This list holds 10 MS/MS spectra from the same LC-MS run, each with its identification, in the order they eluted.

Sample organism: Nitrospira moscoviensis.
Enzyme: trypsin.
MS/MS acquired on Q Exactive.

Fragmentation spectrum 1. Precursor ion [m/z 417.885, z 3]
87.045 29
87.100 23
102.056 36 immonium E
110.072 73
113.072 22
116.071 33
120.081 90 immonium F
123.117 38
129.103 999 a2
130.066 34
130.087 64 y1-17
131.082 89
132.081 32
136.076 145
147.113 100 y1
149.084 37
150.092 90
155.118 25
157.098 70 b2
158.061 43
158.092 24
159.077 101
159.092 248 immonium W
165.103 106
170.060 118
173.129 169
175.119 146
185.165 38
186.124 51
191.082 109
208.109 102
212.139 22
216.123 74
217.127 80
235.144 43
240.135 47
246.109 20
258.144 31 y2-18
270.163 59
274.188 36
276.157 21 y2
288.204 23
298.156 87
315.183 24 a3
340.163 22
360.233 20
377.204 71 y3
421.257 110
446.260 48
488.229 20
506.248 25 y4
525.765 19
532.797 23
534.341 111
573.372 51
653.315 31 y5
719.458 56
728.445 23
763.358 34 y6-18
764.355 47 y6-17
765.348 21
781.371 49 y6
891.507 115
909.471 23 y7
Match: GVWKQFETEK (secure, 99%)
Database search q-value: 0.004
Measured neutral mass: 1250.633 Da

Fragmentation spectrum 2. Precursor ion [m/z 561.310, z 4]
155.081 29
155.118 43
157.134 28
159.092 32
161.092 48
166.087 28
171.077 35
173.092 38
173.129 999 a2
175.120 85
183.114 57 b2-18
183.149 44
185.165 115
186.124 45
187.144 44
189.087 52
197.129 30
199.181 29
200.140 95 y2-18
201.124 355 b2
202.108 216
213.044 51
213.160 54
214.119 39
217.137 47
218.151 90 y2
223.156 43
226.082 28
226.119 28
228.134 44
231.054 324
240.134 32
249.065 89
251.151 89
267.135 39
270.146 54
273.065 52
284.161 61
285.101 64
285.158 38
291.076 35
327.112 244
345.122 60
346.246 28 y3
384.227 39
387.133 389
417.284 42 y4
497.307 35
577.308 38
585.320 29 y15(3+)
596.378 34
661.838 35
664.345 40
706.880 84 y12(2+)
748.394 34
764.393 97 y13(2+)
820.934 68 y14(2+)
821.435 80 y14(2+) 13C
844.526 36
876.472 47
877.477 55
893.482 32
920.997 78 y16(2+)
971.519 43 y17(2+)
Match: SLVTSLLDHERIETTEAKAK picked at isotope +1 (secure, 99%)
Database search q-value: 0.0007
Measured neutral mass: 2241.211 Da (M+1 peak)

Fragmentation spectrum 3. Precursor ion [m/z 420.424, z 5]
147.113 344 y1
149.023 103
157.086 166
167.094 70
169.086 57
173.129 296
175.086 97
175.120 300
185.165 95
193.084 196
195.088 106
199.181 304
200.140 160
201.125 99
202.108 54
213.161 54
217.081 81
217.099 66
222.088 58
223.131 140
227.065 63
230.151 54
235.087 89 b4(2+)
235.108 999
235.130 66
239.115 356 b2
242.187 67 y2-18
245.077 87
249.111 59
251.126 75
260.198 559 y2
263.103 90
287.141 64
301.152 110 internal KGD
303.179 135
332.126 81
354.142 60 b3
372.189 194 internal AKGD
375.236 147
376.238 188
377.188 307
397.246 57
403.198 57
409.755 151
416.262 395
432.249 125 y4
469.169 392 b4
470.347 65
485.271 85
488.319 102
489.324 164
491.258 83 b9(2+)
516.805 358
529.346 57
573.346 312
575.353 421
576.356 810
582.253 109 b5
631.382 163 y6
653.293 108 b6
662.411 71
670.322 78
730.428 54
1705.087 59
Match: THDDLAKSLQDEIAKGDIK picked at isotope +1 (secure, 98%)
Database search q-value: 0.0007
Measured neutral mass: 2097.084 Da (M+1 peak)

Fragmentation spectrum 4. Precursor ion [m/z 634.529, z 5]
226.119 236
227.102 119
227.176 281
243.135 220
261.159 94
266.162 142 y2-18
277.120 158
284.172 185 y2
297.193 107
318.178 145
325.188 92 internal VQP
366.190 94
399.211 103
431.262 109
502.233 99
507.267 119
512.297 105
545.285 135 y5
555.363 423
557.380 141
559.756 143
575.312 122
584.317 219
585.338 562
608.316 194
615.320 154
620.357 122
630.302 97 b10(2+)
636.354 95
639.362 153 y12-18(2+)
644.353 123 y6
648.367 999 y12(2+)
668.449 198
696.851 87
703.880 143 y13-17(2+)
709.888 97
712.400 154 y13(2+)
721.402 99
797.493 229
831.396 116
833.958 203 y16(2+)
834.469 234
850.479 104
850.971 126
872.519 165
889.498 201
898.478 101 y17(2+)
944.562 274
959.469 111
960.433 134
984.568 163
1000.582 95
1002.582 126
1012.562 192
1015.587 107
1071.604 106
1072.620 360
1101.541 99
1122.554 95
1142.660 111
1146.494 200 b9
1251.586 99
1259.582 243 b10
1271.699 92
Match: ASSWQDREWIIESGVQPGERVIVGGFHK picked at isotope +1 (probable, 90%)
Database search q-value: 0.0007
Measured neutral mass: 3167.609 Da (M+1 peak)

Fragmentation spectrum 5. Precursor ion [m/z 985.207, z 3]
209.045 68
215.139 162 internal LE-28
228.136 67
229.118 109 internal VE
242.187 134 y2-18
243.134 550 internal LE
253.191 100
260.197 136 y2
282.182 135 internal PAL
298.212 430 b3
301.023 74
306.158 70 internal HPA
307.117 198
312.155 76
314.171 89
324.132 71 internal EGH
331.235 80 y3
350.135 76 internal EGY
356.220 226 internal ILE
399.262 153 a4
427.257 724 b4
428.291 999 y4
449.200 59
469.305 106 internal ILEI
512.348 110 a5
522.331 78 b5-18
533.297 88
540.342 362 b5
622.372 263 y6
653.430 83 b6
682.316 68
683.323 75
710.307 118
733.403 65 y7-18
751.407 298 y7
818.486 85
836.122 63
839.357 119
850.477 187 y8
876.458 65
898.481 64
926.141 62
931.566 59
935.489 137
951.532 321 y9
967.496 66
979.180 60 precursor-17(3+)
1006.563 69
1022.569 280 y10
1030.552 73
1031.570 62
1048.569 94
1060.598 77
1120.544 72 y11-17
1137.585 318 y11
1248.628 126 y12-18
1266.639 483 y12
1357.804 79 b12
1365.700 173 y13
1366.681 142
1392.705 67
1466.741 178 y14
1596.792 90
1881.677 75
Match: AILEILKKEGYVETVEDATVEGHPALK picked at isotope +1 (secure, 99%)
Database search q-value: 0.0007
Measured neutral mass: 2952.599 Da (M+1 peak)

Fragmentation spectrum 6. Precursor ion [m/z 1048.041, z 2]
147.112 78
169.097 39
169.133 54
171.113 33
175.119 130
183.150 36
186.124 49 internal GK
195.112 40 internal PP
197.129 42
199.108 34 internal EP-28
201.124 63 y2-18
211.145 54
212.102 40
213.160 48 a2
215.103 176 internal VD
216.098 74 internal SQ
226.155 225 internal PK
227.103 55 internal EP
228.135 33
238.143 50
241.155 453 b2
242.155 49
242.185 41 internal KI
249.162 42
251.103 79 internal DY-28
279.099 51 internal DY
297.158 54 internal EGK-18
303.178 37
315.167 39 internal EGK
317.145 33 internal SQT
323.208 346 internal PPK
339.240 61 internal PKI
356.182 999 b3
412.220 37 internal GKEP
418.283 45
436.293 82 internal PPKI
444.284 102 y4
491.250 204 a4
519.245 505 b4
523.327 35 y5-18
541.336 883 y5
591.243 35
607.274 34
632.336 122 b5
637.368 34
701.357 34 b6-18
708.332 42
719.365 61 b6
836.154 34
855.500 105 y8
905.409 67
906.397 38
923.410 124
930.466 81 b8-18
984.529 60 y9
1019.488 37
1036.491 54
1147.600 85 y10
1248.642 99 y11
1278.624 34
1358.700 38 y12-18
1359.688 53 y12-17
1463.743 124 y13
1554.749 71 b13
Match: [+27.9949]-IVDYLSQTYEGKEPPKIS (probable, 90%)
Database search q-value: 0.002
Measured neutral mass: 2094.067 Da

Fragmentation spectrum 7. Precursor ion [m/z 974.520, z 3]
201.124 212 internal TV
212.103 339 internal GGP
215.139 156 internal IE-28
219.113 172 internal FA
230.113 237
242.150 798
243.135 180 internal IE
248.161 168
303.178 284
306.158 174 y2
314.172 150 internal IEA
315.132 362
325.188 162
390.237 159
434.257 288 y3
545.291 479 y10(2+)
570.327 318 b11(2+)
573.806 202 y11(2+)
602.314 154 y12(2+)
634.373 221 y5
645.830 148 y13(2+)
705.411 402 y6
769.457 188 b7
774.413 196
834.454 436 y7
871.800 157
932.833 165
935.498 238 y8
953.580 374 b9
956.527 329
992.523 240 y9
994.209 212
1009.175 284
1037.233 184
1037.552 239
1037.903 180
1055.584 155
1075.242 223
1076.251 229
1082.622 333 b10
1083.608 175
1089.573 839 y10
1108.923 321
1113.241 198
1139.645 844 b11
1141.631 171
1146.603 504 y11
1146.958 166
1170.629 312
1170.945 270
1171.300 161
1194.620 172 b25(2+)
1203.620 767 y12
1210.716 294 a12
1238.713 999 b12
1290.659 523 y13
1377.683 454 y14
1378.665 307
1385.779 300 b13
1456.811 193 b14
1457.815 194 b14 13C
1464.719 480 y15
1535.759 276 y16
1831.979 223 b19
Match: SVIEALRLAEGVFASSSGGPGTEATVKMR picked at isotope +1 (secure, 99%)
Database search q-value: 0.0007
Measured neutral mass: 2920.538 Da (M+1 peak)

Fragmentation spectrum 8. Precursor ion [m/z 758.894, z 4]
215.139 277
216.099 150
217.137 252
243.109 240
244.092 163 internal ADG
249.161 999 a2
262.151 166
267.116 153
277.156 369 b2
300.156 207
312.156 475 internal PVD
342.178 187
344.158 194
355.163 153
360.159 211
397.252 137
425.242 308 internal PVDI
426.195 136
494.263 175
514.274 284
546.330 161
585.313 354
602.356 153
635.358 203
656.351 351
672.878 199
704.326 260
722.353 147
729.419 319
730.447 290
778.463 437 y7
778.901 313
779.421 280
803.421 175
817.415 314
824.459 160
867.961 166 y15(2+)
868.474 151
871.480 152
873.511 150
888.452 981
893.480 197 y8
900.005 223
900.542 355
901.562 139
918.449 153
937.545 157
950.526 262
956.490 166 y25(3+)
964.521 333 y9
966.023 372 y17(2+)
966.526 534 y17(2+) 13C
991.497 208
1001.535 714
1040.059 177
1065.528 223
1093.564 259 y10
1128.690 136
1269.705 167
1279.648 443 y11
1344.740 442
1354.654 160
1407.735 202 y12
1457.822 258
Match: YLFGTNEQFPVDIVKWEADGSIRAFK picked at isotope +2 (probable, 85%); or another sequence or form (outside chance, 15%)
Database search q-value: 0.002
Measured neutral mass: 3031.547 Da (M+2 peak)

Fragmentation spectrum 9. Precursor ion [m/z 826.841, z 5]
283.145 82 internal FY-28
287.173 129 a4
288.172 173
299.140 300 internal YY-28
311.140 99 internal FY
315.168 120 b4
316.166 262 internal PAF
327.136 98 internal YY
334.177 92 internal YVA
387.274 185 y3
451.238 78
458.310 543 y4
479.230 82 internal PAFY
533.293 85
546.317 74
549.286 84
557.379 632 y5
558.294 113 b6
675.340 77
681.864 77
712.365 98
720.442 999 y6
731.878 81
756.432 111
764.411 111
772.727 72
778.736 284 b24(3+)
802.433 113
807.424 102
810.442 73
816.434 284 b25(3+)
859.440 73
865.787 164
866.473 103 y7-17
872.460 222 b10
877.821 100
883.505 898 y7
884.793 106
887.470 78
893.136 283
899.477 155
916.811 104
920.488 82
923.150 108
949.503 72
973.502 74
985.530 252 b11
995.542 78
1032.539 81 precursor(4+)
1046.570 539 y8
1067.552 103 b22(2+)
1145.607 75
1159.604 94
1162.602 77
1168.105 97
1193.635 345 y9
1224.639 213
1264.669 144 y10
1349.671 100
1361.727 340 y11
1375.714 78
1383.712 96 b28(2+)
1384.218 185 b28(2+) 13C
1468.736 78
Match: SAGVKDSGGILPGHGGMLDRLDSLLFTAPAFYYYVALVR picked at isotope +3 (probable, 90%)
Measured neutral mass: 4129.169 Da (M+3 peak)

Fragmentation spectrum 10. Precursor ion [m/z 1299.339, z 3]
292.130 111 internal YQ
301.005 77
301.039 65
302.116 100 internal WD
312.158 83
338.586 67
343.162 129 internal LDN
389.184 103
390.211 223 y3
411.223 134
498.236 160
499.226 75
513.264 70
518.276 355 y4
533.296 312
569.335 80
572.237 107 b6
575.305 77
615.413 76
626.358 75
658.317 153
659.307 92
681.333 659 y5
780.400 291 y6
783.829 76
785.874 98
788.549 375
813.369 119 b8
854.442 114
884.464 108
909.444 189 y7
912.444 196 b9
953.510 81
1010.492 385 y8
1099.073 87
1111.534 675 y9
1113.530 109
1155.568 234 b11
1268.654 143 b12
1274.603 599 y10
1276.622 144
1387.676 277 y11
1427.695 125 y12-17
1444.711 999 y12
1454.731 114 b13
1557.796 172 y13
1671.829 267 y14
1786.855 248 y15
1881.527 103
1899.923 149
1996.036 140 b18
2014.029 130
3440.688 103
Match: GAEDAQQLVKDLWDLTVLLDNLGLYTTEVYQQSR picked at isotope +1 (secure, 99%)
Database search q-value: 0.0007
Measured neutral mass: 3894.995 Da (M+1 peak)